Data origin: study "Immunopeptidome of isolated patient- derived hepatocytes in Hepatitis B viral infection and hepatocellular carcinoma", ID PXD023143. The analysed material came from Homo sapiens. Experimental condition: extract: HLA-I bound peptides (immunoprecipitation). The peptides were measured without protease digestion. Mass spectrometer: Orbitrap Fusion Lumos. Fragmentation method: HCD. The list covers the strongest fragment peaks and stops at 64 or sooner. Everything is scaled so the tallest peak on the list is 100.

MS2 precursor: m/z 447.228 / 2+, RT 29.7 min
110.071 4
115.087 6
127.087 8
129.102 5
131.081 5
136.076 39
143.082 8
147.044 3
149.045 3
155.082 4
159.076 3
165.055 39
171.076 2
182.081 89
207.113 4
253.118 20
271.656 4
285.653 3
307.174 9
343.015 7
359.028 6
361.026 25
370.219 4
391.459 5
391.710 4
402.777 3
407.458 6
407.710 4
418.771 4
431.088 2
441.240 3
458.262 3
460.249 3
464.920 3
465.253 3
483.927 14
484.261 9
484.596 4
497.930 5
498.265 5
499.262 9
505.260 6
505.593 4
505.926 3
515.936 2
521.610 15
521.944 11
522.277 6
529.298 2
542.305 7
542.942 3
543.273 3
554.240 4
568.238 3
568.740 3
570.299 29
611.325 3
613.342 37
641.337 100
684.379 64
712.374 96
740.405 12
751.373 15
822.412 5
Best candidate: AAAREAAAY
Certainty: secure
Chemical formula: C38H60N12O13
Calculated mass: 892.4403 Da
Matched intensity: 65%
Bonds covered: 7 of 8
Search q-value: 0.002
From protein: Transcription factor GATA-4 (GATA4, P43694)
Species: Homo sapiens
Measured neutral mass: 892.441 Da
Annotated peaks: 115.087 -> a2; 136.076 -> imm Y; 143.082 -> b2; 182.081 -> y1; 253.118 -> y2; 285.653 -> b6²⁺; 370.219 -> b4; 499.262 -> b5; 542.305 -> a6; 570.299 -> b6; 613.342 -> a7; 641.337 -> b7; 684.379 -> a8; 712.374 -> b8; 751.373 -> y7; 822.412 -> y8